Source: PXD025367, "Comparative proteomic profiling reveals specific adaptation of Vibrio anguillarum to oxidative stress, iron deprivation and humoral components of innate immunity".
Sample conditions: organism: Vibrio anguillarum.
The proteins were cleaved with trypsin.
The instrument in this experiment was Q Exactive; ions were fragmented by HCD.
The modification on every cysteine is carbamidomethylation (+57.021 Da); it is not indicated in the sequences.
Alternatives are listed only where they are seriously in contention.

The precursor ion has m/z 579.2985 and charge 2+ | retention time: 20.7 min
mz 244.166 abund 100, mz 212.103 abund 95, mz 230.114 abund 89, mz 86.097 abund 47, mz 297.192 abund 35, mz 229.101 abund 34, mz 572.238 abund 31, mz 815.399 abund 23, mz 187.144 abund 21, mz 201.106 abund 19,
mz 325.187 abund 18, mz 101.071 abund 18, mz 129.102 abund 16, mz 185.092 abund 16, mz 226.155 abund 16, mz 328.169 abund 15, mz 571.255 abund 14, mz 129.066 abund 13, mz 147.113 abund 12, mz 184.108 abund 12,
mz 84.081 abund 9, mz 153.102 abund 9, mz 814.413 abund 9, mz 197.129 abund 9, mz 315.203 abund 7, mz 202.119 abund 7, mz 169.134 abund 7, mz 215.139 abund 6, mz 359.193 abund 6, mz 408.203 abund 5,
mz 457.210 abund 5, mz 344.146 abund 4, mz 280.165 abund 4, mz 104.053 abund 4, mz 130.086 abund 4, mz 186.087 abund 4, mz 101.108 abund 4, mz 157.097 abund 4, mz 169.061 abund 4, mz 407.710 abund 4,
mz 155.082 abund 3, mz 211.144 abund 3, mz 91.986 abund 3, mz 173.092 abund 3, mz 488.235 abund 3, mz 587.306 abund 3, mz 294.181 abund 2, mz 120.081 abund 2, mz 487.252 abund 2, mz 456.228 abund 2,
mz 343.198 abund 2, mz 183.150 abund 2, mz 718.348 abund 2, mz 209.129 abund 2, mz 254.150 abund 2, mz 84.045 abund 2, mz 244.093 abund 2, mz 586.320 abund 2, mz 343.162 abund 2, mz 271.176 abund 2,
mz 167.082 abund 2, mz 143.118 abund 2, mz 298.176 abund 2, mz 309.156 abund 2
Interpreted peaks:
| m/z | ion |
|---|---|
| 147.113 | y1 |
| 244.166 | y2 |
| 359.193 | y3 |
| 488.235 | y4 |
| 587.306 | y5 |
| 718.348 | y6 |
| 815.399 | y7 |
| 408.203 | y7++ |
| 129.066 | b2 |
| 230.114 | b3 |
| 343.198 | b4 |
| 129.102 | y1-H2O |
| 130.086 | y1-NH3 |
| 226.155 | y2-H2O |
| 456.228 | y8-NH3++ |
| 212.103 | b3-H2O |
| 325.187 | b4-H2O |
| 101.071 | a2 |
| 202.119 | a3 |
| 315.203 | a4 |
| 155.082 | int. AT-H2O |
| 173.092 | int. AT |
| 183.150 | int. LP-CO |
| 187.144 | int. TL-CO |
| 197.129 | int. TL-H2O |
| 201.106 | int. PM-CO |
| 211.144 | int. LP |
| 215.139 | int. TL |
| 229.101 | int. PM |
| 328.169 | int. PMV |
| 344.146 | int. VQ(deam)D |
| 457.210 | int. PMVQ(deam) |
| 572.238 | int. PMVQ(deam)D |
| 84.081 | immonium K-NH3 |
| 86.097 | immonium L/I |
| 101.108 | immonium K |
| 104.053 | immonium M |
Plausible peptides:
  GATLPMVQ(deam)DPK (confidence 90%)
Monoisotopic mass: 1156.5798 Da
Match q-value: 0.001
Observed mass: 1156.582 Da
Order not shown by the fragments: G1-A2